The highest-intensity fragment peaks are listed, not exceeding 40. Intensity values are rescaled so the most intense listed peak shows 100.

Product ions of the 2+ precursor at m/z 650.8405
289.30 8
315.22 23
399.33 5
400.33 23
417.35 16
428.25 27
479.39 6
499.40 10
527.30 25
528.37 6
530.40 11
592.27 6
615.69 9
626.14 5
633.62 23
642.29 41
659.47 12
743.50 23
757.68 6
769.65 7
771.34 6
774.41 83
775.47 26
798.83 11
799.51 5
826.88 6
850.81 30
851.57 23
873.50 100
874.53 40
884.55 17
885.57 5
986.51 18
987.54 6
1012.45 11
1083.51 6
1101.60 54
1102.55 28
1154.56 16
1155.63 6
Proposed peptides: {"AQDIVDEIQAAK": "99%"}
Monoisotopic mass: 1299.6670 Da; Error: -0.5 ppm; Intensity explained: 76%; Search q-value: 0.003; Measured neutral mass: 1299.666 Da; Cleavage: one end was not made by the enzyme; Order not shown by the fragments: none
Assigned peaks: y3 +AAK = 289.30; y4 +Q = 417.35; y5 +I = 530.40; y6 +E = 659.47; y7 +D = 774.41; y8 +V = 873.50; y9 +I = 986.51; y10 +D = 1101.60; y11²⁺ +Q = 615.69; b3 +AQD = 315.22; b4 +I = 428.25; b5 +V = 527.30; b7 +DE = 771.34; b8 +I = 884.55; b9 +Q = 1012.45; b10 +A = 1083.51; b11 +A = 1154.56; y4-H2O = 399.33; a5 = 499.40; a4 or y4-NH3 = 400.33; b5 M+1 = 528.37; y7 M+1 = 775.47; y8 M+1 = 874.53; b8 M+1 = 885.57; y9 M+1 = 987.54; y10 M+1 = 1102.55; b11 M+1 = 1155.63

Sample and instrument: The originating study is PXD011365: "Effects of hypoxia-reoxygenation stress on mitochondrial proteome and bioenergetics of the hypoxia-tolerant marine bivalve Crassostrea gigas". Biological source: Magallana gigas. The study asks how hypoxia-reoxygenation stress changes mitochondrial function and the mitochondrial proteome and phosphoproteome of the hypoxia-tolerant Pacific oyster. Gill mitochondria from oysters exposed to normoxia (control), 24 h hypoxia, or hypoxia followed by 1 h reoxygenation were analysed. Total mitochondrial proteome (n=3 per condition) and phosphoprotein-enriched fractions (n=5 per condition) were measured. Sample details: material: gill mitochondria; extract: phosphoprotein-enriched mitochondrial proteins. Proteins were proteolysed with trypsin. Expect fragment mass errors of up to 0.5 m/z.